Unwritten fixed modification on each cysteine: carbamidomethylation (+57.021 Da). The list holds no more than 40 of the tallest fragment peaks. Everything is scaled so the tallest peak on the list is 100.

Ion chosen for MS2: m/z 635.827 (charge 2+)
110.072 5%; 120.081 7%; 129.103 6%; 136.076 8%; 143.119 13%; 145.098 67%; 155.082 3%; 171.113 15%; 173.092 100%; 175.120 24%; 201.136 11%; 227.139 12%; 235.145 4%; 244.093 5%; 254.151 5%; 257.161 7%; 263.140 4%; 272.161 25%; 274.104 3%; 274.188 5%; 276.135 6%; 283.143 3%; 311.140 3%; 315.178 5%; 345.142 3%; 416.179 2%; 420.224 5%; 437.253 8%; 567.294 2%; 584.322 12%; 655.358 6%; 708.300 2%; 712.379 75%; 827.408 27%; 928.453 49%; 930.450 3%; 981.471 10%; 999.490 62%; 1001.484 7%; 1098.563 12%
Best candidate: TAVATDGAFYVR 99%
Modifications: none
Explained intensity: 92%
Bonds covered: 10 of 11
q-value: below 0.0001
Precursor neutral mass: 1269.639 Da
Residues whose order the peaks leave open: T1-A2
Fragment annotation:
120.08 → imm. F
136.08 → imm. Y
143.12 → int. AV-CO
145.10 → a2
155.08 → b2-H2O
171.11 → int. AV
173.09 → b2
175.12 → y1
235.15 → int. YV-CO
244.09 → int. DGA
254.15 → b3-H2O
257.16 → y2-NH3
263.14 → int. YV
272.16 → b3
274.10 → int. TDG
274.19 → y2
276.14 → int. GAF
283.14 → int. FY-CO
311.14 → int. FY
345.14 → int. ATDG
420.22 → y3-NH3
437.25 → y3
567.29 → y4-NH3
584.32 → y4
655.36 → y5
712.38 → y6
827.41 → y7
928.45 → y8
981.47 → y9-H2O
999.49 → y9
1098.56 → y10

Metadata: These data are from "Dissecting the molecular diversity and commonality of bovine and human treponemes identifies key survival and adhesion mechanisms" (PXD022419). Conditions of this sample: material: cell pellet. Protease used: trypsin. Run on Q Exactive.